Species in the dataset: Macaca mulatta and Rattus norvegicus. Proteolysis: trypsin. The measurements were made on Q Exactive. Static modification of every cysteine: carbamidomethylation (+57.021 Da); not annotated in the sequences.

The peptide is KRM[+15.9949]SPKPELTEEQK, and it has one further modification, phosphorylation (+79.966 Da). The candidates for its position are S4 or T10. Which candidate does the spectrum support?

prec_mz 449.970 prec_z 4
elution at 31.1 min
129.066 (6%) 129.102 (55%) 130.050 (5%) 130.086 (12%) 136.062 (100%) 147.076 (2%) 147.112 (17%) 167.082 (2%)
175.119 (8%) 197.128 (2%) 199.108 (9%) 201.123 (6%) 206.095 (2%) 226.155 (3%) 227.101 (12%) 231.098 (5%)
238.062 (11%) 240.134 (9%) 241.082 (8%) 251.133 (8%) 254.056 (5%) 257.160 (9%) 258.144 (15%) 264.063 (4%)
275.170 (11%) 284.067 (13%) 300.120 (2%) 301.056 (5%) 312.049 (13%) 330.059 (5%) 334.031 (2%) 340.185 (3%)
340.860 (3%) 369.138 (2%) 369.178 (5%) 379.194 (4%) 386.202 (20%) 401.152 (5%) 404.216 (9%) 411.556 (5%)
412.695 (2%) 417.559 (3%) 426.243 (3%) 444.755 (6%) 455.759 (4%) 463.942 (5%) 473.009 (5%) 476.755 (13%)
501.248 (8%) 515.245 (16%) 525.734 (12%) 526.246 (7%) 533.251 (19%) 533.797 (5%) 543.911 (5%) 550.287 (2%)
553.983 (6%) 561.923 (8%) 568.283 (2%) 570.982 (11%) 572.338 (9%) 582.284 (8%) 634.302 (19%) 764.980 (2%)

Agreement with b6++ at 412.695, b9++ at 582.284 and y5 at 634.302 is found for S4 but not for T10. KRM[+15.9949]S[+79.9663]PKPELTEEQK, with S4 as the site.

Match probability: 99%
Ion assignments: 129.102 [y1-H2O] | 130.086 [y1-NH3] | 147.112 [y1] | 251.133 [b4-H3PO4++] | 257.160 [y2-H2O] | 258.144 [y2-NH3] | 275.170 [y2] | 300.120 [b4++] | 340.185 [PEL internal] | 386.202 [y3-H2O] | 404.216 [y3] | 412.695 [b6++] | 476.755 [b8-H3PO4++] | 515.245 [y4-H2O] | 533.251 [y4] | 582.284 [b9++] | 634.302 [y5]